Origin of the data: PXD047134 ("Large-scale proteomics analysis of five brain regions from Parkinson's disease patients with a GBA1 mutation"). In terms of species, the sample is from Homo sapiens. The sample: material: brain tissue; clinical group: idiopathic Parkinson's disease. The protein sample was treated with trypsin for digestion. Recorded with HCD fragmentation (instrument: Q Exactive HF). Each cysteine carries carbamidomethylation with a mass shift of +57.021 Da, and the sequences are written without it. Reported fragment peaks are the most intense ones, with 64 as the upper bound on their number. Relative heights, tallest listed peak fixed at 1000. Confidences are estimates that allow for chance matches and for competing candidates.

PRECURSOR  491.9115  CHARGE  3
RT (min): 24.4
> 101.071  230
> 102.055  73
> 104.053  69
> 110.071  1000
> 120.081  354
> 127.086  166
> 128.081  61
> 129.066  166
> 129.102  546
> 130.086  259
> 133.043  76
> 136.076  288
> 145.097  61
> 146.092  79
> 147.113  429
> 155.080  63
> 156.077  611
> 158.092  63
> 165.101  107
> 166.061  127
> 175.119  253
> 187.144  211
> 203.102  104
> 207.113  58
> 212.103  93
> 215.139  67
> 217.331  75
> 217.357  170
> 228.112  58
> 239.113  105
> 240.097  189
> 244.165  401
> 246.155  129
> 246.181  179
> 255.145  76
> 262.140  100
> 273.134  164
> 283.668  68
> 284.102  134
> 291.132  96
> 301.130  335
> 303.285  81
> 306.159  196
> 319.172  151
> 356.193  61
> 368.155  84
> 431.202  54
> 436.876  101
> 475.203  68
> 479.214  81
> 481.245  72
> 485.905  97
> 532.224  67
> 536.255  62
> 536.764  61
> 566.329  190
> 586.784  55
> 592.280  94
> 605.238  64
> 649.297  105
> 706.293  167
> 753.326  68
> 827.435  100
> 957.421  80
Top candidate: QQQQSGNHPITVH
Chance of being right: 90%
PTMs: none; Intensity explained: 29%; Bond coverage: 5 of 12; Protein: Receptor-type tyrosine-protein phosphatase alpha (PTPRA, P18433)
Fragment assignments: a1 = 101.071, immonium H = 110.071, y1 = 156.077, b2-H2O = 239.113, b2-NH3 = 240.097, y2 = 255.145, y5++ = 283.668, y3 = 356.193, b3-NH3 = 368.155, y9++ = 481.245, precursor-H2O+++ = 485.905, y10-NH3++ = 536.764, y5 = 566.329, b7-H2O = 753.326